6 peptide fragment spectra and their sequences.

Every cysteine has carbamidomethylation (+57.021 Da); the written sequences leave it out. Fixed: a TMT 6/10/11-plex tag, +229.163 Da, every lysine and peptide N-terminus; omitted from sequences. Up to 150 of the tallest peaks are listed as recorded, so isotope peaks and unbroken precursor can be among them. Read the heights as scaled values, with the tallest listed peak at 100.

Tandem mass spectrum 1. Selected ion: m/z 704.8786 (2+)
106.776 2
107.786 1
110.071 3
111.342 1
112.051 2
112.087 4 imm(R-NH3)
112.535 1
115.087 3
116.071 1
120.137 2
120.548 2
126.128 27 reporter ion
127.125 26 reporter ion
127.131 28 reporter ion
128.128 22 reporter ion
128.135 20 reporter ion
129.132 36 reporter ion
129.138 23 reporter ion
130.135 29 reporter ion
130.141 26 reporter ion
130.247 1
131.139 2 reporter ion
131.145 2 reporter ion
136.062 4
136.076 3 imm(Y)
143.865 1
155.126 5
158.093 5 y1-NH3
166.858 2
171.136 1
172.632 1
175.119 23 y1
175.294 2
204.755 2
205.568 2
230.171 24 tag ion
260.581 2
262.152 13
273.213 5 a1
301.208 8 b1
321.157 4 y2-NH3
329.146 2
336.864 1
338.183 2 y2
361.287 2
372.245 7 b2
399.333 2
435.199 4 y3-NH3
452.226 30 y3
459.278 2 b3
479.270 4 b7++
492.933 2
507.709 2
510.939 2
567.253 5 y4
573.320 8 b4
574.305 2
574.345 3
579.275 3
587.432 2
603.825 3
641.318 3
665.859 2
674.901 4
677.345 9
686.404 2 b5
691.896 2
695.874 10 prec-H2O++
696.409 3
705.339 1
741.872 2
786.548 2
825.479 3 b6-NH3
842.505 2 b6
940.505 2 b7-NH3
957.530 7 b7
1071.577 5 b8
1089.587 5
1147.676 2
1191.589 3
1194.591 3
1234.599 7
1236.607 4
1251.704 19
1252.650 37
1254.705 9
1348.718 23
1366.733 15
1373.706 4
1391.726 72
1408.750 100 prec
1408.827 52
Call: AASNLRDNYR (near certain)

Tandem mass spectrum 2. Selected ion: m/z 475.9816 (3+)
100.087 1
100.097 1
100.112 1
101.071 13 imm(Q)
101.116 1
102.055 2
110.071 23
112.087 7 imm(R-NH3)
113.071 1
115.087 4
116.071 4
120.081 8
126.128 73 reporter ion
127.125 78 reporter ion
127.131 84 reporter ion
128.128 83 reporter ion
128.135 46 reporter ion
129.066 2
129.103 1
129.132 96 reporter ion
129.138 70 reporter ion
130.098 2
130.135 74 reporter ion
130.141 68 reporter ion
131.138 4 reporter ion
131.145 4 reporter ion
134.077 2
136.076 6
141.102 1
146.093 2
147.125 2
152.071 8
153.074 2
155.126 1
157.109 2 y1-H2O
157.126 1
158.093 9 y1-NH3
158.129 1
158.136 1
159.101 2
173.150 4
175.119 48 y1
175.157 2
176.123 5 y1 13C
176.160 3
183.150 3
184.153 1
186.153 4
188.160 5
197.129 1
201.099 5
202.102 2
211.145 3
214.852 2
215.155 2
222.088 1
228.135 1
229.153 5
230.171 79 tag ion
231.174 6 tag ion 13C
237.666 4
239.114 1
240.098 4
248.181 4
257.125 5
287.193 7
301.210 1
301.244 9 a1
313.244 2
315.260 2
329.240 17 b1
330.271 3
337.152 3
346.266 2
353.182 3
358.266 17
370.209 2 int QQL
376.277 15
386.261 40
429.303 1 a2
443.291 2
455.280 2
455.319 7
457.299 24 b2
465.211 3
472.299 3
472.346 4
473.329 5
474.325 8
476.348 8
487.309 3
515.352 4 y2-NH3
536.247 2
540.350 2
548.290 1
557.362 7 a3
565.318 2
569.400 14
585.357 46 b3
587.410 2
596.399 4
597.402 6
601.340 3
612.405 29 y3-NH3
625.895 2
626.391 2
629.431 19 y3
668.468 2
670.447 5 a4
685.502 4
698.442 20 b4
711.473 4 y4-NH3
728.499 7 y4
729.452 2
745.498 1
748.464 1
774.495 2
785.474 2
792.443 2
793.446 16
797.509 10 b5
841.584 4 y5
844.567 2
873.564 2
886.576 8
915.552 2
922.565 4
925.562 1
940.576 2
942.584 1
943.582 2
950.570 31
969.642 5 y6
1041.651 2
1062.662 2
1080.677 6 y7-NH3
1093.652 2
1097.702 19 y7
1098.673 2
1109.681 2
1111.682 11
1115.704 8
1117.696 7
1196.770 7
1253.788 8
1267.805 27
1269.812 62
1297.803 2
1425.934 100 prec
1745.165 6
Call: VQQLVPKR (near certain)

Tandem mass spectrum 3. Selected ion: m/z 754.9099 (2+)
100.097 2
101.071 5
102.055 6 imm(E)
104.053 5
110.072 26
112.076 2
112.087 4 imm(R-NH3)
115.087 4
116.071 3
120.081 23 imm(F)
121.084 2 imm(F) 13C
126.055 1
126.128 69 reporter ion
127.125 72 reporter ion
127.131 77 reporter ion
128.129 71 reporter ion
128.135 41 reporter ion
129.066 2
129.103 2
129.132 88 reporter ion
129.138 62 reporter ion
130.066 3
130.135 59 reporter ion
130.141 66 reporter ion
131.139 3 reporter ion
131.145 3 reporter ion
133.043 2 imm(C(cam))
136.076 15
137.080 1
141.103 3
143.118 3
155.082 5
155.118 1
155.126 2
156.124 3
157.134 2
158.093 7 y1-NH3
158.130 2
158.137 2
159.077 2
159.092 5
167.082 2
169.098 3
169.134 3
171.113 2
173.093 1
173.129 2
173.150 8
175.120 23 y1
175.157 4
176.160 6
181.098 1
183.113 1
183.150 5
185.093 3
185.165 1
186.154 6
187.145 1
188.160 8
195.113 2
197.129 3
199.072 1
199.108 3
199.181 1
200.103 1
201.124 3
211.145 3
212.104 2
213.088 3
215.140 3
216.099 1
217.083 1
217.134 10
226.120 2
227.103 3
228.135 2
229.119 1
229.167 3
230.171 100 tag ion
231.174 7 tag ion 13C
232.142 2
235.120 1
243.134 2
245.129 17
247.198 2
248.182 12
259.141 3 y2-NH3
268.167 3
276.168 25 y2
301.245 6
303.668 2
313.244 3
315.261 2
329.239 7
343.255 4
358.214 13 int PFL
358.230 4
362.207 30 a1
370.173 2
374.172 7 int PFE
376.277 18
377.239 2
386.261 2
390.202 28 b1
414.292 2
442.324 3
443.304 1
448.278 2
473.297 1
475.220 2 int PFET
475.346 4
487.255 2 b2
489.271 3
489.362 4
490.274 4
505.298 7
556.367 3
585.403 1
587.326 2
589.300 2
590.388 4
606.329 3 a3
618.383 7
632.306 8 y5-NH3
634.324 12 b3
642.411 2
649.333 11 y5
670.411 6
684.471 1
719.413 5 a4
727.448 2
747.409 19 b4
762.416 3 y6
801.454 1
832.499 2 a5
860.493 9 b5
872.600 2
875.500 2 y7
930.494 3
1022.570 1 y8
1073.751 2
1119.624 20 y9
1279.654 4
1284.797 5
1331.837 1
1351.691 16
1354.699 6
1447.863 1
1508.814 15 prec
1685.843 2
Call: CPFLIPFETR (near certain)

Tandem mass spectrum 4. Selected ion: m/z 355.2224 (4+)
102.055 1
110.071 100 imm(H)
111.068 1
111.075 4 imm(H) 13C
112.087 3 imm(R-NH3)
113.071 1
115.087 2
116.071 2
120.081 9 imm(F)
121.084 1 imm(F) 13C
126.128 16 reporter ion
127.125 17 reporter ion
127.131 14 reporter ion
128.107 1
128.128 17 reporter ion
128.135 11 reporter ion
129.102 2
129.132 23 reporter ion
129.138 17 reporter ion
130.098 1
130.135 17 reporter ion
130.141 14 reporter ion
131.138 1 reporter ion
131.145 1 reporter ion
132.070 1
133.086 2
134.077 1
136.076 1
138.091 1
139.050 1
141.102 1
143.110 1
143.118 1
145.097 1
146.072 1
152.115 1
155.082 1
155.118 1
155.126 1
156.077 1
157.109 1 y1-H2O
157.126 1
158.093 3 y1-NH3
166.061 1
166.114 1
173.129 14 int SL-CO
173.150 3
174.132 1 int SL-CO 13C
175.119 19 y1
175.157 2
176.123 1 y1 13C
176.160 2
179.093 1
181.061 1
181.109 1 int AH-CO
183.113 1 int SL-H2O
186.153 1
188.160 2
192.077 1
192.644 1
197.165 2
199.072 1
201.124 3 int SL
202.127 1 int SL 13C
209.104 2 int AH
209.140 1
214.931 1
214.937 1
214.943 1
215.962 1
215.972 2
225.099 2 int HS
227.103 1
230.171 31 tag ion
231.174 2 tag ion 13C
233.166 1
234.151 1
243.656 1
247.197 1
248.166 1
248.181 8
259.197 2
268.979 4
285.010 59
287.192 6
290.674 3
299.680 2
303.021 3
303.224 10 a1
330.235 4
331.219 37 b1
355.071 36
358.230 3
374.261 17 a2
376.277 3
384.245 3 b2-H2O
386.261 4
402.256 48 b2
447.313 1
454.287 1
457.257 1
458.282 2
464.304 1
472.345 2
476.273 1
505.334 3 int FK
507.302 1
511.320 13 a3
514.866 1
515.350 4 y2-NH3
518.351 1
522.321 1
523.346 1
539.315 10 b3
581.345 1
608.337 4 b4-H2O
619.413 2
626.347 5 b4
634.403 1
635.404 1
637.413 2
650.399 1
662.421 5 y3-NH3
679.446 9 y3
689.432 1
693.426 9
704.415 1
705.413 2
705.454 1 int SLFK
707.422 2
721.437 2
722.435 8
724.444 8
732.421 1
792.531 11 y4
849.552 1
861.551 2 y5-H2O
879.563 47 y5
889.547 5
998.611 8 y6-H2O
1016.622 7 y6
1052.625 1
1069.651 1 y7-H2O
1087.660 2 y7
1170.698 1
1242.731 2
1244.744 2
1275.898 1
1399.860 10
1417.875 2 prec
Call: TAHSLFKR (near certain)

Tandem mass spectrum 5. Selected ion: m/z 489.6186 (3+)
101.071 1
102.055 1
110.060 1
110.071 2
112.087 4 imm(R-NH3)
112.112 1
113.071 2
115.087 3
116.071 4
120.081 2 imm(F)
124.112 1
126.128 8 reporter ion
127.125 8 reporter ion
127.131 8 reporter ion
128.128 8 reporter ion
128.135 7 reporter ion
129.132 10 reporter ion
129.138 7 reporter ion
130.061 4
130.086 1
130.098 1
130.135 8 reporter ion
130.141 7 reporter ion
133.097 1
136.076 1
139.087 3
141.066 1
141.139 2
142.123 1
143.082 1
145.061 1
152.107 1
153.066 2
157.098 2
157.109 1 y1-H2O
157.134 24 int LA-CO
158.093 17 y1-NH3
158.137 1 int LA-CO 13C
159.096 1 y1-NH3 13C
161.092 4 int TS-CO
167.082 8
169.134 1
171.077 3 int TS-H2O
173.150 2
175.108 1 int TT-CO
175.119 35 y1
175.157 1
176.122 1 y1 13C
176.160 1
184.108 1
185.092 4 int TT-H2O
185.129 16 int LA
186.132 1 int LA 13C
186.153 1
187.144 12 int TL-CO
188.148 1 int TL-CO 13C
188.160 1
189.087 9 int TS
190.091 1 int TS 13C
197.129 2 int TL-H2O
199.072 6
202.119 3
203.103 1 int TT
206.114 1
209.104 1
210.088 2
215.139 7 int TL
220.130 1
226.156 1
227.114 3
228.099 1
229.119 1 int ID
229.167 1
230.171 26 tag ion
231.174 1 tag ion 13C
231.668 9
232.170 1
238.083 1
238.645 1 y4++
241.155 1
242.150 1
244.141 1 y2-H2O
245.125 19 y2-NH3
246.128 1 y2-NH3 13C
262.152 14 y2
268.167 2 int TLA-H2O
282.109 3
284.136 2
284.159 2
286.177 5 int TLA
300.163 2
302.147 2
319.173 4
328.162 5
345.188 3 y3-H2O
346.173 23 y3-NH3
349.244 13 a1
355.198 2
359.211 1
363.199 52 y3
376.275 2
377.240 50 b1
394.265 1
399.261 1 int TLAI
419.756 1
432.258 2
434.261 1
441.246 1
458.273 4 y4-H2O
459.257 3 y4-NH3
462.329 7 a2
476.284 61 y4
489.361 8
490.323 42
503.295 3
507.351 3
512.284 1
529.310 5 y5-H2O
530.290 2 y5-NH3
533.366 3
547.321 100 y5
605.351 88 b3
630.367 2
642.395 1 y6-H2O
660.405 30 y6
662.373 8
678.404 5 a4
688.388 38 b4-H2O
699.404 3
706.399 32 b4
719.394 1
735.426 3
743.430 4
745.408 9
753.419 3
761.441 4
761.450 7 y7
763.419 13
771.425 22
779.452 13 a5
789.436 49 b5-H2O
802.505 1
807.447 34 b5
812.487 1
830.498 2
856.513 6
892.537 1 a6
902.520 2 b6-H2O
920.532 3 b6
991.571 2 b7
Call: FIDTTLAITSR (near certain)

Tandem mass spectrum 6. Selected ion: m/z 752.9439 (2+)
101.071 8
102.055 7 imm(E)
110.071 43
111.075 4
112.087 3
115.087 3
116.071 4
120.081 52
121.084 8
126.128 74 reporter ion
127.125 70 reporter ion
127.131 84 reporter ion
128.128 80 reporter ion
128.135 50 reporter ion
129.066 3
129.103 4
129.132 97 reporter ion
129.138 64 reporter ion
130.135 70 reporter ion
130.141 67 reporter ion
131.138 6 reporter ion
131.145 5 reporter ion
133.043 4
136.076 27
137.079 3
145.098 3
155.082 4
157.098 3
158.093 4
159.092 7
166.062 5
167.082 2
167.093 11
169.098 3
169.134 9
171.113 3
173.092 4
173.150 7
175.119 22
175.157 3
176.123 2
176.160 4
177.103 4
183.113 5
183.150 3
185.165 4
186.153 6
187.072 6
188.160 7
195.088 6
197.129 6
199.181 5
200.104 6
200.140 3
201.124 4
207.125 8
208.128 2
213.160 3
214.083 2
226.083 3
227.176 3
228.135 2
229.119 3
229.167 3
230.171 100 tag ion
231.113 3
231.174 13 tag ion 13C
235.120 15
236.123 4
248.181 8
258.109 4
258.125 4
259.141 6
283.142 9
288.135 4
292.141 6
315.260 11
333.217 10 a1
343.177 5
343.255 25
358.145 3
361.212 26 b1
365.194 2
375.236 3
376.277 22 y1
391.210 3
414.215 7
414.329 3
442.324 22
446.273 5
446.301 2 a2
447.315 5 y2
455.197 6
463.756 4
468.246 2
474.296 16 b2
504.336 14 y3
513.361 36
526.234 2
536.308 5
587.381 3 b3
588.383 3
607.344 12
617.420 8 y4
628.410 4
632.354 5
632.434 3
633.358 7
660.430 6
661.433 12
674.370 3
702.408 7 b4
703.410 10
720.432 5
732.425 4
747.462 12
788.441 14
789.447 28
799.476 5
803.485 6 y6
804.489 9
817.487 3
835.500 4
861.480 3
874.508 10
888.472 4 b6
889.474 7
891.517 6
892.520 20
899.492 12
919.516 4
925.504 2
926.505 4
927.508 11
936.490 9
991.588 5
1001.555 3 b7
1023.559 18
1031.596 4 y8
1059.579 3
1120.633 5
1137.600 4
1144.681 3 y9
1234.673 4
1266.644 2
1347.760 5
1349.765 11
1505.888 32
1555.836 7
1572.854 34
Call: MLLDGEIGAK (very likely)

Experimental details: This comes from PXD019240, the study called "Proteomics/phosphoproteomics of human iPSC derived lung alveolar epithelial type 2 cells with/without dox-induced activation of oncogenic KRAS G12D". Species sampled: Homo sapiens. The protease used was trypsin. Data were collected on Q Exactive HF-X. Fragment m/z values are singly charged equivalents where a charge could be assigned, and as recorded otherwise.